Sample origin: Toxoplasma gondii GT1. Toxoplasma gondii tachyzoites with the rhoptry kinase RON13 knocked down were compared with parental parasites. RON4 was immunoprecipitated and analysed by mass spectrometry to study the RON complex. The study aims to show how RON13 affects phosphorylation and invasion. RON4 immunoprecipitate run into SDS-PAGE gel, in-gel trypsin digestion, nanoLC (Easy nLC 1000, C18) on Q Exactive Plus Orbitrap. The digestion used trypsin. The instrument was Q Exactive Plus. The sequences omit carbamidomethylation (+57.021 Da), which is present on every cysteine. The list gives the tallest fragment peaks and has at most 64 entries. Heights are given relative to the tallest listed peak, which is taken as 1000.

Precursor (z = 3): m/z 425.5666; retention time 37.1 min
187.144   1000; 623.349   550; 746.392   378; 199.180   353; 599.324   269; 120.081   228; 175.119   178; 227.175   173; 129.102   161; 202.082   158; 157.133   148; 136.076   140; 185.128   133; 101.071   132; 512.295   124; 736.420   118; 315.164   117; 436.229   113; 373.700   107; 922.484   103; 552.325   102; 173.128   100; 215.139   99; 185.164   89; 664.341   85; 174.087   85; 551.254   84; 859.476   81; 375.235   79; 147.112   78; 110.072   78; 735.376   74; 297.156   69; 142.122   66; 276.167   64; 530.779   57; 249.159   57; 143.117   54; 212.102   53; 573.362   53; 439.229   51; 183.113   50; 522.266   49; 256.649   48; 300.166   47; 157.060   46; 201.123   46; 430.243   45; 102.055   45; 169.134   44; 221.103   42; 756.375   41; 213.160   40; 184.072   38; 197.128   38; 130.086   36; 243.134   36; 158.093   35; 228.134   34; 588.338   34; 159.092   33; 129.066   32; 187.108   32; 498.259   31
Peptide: TINSLFSHVTR
Estimated confidence: very strong, 99%
Modified residues: none; Molecular formula: C56H91N17O17; Explained intensity: 52%; Cleavages seen: 8 of 10; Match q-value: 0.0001; Protein's organism: Toxoplasma gondii; Measured neutral mass: 1273.678 Da; Order taken from the database: T1-I2, N3-S4
Assigned peaks: 110.072 imm H | 120.081 imm F | 158.093 y1-NH3 | 173.128 internal SL-CO | 174.087 internal NS-CO | 175.119 y1 | 183.113 internal SL-H2O | 184.072 internal NS-H2O | 187.144 a2 | 197.128 b2-H2O | 201.123 internal SL | 202.082 internal NS | 215.139 b2 | 228.134 internal IN | 256.649 y4(2+) | 276.167 y2 | 297.156 internal INS-H2O | 300.166 y5(2+) | 315.164 internal INS | 373.700 y6(2+) | 375.235 y3 | 430.243 y7(2+) | 512.295 y4 | 522.266 y9-NH3(2+) | 530.779 y9(2+) | 599.324 y5 | 746.392 y6 | 859.476 y7